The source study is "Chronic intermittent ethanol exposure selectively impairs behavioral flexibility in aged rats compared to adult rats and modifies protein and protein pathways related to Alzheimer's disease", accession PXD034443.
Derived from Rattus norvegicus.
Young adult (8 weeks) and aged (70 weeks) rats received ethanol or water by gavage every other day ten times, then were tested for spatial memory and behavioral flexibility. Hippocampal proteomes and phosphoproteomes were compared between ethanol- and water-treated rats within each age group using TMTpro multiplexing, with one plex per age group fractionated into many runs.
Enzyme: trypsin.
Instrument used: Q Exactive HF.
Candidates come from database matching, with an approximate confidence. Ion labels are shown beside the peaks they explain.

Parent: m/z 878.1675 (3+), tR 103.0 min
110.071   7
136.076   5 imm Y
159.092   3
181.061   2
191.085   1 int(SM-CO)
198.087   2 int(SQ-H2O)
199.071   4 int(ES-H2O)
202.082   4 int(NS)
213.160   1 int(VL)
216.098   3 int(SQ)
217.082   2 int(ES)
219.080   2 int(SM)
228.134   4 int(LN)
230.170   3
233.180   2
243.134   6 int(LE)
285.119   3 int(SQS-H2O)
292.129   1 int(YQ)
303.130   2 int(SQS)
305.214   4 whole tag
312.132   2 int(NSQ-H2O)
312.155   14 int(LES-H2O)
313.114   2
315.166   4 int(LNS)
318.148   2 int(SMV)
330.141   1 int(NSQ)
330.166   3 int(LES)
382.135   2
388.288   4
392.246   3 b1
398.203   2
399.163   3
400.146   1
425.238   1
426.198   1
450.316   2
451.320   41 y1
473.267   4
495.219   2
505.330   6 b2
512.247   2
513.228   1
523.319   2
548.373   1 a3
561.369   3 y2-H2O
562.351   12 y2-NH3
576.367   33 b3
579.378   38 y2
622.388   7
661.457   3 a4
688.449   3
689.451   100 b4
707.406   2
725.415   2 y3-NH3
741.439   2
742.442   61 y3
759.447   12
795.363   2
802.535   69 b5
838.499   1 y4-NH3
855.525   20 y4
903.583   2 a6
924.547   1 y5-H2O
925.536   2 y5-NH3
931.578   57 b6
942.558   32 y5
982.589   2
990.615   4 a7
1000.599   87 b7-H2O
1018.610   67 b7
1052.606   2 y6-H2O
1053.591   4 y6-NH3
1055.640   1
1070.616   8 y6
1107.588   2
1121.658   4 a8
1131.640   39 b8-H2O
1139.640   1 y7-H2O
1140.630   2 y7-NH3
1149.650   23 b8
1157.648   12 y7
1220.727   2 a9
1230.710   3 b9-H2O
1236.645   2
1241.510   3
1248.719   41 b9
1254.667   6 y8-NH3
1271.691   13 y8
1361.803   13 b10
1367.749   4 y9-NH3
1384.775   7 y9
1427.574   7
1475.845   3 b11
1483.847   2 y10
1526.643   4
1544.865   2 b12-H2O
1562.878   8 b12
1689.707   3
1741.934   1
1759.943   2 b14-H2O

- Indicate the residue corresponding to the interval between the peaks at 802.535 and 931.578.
  The peaks are 129.043 apart, matching glutamate (E) with residue mass 129.043.

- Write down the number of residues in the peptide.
  Peptide length = 18 residues.

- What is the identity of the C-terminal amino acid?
  Residue: lysine (K).

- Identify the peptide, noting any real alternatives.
  (+304.21)-SLAILESMVLNSQSLYQK(+304.21), 99%
Probable co-eluting peptide: (+304.21)-AFVHWYVGEGMEEGEFSEAR (3+, m/z 878.75): 523.319 b2 | 622.388 b3 | 759.447 b4 | 795.363 y7 | 1241.510 y11 | 1427.574 y13 | 1526.643 y14 | 1689.707 y15